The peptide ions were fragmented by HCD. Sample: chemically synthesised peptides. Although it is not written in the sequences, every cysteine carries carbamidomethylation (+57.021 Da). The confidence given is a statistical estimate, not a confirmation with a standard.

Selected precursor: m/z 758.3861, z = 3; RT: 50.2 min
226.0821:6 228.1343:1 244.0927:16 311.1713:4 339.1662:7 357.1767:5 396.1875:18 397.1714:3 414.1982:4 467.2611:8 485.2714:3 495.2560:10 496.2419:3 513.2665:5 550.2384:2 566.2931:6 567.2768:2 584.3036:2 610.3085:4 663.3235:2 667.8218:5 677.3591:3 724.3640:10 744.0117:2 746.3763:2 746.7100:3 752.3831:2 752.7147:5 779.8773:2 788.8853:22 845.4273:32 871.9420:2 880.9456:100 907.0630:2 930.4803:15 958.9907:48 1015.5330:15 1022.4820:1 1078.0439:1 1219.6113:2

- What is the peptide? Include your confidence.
  #1 ENLGVALEIDGLEEKLSQCR | very high, 99%

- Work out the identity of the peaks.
  b2-18 = 226.0821, NL internal = 228.1343, b2 = 244.0927, b3-18 = 339.1662, b3 = 357.1767, b4-18 = 396.1875, b4-17 = 397.1714, b4 = 414.1982, a5 = 485.2714, b5-18 = 495.2560, b5-17 = 496.2419, b5 = 513.2665, y4 = 550.2384, b6-18 = 566.2931, b6-17 = 567.2768, b6 = 584.3036, y10(2+) = 610.3085, y5 = 663.3235, y11(2+) = 667.8218, y18(3+) = 677.3591, y12(2+) = 724.3640, parent-18(3+) = 752.3831, parent-17(3+) = 752.7147, y13-18(2+) = 779.8773, y13(2+) = 788.8853, y14(2+) = 845.4273, y15-18(2+) = 871.9420, y15(2+) = 880.9456, y16(2+) = 930.4803, y17(2+) = 958.9907, y18(2+) = 1015.5330, y10 = 1219.6113